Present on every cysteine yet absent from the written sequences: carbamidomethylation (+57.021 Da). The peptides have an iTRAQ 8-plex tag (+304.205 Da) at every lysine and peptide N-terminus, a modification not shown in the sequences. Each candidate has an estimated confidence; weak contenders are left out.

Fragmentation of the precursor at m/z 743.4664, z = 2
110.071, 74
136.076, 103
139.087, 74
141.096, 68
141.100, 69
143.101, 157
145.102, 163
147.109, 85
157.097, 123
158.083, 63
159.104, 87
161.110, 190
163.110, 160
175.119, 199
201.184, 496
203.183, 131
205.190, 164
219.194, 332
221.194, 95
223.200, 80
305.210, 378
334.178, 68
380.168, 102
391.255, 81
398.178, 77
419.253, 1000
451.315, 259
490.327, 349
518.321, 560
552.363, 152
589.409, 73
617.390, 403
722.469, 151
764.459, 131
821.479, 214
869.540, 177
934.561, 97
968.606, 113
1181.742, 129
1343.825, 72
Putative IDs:
  NVVFGLTK (prob. 0.99)
PTMs: only the fixed ones
Bond coverage: 7 of 7
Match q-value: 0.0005
Protein: 40S ribosomal protein S18 (PHATRDRAFT_30486, B7GB86)
Order not fixed by the main ion series: none
Interpreted peaks:
305.210 → cleaved tag
391.255 → a1+
419.253 → b1+
451.315 → y1+
490.327 → a2+
518.321 → b2+
552.363 → y2+
617.390 → b3+
722.469 → y4+
764.459 → b4+
821.479 → b5+
869.540 → y5+
934.561 → b6+
968.606 → y6+

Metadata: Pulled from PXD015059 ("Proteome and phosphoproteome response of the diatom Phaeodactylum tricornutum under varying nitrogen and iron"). The material is from Phaeodactylum tricornutum. Sample details: material: cells. Protein digestion was performed with trypsin. MS used: LTQ Orbitrap Velos.